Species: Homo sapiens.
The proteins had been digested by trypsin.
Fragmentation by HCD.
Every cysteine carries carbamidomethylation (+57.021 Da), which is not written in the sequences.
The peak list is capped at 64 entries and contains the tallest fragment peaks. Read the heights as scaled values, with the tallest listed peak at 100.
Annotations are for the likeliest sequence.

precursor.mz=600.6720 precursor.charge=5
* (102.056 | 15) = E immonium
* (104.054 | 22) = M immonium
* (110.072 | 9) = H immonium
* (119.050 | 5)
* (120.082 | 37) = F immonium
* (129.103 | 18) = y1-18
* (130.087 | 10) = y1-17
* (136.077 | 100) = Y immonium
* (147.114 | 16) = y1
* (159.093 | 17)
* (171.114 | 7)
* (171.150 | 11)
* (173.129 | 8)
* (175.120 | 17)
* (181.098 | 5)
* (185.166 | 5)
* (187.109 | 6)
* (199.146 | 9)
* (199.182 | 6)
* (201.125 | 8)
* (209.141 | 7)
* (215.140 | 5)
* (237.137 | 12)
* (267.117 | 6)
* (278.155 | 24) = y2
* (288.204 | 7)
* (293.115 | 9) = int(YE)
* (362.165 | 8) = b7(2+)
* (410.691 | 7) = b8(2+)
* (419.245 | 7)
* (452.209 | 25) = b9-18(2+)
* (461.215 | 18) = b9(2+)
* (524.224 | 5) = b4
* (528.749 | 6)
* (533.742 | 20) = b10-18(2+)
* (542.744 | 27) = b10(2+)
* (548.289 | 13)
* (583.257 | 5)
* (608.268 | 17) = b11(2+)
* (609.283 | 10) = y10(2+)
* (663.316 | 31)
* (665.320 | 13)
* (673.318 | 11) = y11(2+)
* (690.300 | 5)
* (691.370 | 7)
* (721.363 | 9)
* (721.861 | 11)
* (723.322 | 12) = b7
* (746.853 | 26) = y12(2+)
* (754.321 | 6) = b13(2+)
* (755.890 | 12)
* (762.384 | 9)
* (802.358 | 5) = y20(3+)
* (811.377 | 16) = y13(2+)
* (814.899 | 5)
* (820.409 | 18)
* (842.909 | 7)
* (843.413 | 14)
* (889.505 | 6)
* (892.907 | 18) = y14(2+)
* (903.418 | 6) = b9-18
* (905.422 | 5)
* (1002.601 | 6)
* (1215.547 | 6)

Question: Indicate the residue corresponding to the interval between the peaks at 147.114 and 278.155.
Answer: The observed gap, 131.041, agrees with the residue mass of methionine (M), 131.040.

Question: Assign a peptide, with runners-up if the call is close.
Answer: N[+0.9840]HRDAGAPTYMYEFQYRPSFSSDMK (confidence 99%)

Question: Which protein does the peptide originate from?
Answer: Liver carboxylesterase 1 (CES1, P23141), residues 436 to 460.

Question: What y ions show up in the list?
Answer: y1, y2, y10, y11, y12, y13, y14 and y20.

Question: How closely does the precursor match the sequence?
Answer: A theoretical m/z of 600.6676 puts the error at +7.4 ppm.